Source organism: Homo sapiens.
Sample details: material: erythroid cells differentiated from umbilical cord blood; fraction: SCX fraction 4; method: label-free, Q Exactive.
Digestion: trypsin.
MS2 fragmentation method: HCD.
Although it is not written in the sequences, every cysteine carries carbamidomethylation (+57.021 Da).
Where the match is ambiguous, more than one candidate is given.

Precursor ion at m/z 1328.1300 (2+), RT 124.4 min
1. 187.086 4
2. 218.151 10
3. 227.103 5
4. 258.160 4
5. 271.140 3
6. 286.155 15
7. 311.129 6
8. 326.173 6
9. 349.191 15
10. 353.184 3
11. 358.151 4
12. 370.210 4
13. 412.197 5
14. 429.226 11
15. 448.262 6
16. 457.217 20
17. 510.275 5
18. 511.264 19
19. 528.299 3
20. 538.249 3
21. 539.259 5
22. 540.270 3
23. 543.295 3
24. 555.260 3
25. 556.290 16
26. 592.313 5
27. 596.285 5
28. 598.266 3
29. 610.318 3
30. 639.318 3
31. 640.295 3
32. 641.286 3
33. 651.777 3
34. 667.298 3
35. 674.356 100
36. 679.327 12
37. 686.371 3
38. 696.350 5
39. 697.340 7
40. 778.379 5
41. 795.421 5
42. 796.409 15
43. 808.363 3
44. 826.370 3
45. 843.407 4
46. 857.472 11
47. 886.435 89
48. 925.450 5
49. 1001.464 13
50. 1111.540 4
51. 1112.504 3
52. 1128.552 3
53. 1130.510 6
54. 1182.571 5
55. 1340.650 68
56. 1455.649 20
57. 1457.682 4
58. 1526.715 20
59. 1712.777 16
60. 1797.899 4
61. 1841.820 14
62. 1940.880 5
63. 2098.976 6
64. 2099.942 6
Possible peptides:
  VWGNVGTVEWADPIEDPDPEVMAK selected as M+1 (prob. 90%)
Modifications: none
Formula: C119H176N28O39S
Monoisotopic mass: 2653.2370 Da
Source protein: Heterogeneous nuclear ribonucleoprotein Q (SYNCRIP, O60506)
Residues: 313-336
Organism: Homo sapiens
Measured neutral mass: 2654.245 Da (M+1 peak)
Order not fixed by the main ion series: V1-W2, G3-N4, G6-T7, P13-I14, P17-D18, P19-E20, A23-K24
Annotated peaks: 674.356 (y6), 886.435 (y8), 1340.650 (y12), 457.217 (b4), 1455.649 (y13), 1526.715 (y14), 556.290 (b5), 1712.777 (y15), 796.409 (b8-NH3), 286.155 (b2), 349.191 (y3), 1841.820 (y16), 1001.464 (y9), 429.226 (a4), 218.151 (y2), 697.340 (b7-NH3), 2098.976 (y19), 326.173 (internal DPI), 1130.510 (y10), 448.262 (y4), 227.103 (internal PE), 925.450 (b9-NH3), 539.259 (b5-NH3), 1940.880 (y17), 596.285 (b6-NH3), 1182.571 (b11-NH3), 696.350 (b7-H2O), 795.421 (b8-H2O), 1111.540 (b10-NH3), 358.151 (internal WGN), 258.160 (a2), 1112.504 (y10-H2O), 538.249 (internal PDPEV), 667.298 (internal PIEDPD), 1128.552 (b10), 271.140 (internal GNV)